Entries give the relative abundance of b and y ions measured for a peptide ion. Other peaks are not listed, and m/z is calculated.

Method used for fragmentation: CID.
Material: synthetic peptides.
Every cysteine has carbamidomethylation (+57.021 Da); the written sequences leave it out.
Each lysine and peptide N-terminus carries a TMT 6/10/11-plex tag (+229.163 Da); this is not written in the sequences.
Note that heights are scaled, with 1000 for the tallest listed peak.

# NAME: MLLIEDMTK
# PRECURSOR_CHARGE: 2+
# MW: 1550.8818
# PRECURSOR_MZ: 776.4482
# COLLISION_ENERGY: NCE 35
(361.2107, 280) "b1"
(362.1991, 40) "y4²⁺"
(376.2757, 370) "y1"
(474.2948, 470) "b2"
(477.3234, 200) "y2"
(587.3788, 640) "b3"
(608.3639, 1000) "y3"
(700.4629, 540) "b4"
(723.3909, 560) "y4"
(829.5055, 390) "b5"
(852.4334, 590) "y5"
(944.5324, 950) "b6"
(965.5175, 590) "y6"
(1075.5729, 130) "b7"
(1078.6016, 450) "y7"
(1176.6206, 150) "b8"
(1191.6857, 330) "y8"

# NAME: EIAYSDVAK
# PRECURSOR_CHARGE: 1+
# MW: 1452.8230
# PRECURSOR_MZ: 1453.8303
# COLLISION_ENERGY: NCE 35
(447.3128, 80) "y2"
(472.2969, 70) "b2"
(543.3340, 140) "b3"
(546.3813, 310) "y3"
(661.4082, 80) "y4"
(706.3973, 170) "b4"
(748.4402, 140) "y5"
(793.4293, 110) "b5"
(908.4563, 1000) "b6"
(911.5035, 190) "y6"
(982.5406, 240) "y7"
(1007.5247, 480) "b7"
(1078.5618, 500) "b8"
(1095.6248, 370) "y8"

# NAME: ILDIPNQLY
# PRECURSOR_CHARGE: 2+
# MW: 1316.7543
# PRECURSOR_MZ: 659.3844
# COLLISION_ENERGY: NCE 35
(295.1652, 77) "y2"
(456.3383, 128) "b2"
(571.3653, 51) "b3"
(634.3195, 539) "y5"
(684.4493, 1000) "b4"
(747.4036, 26) "y6"
(862.4305, 26) "y7"
(895.5450, 26) "b6"
(1023.6036, 308) "b7"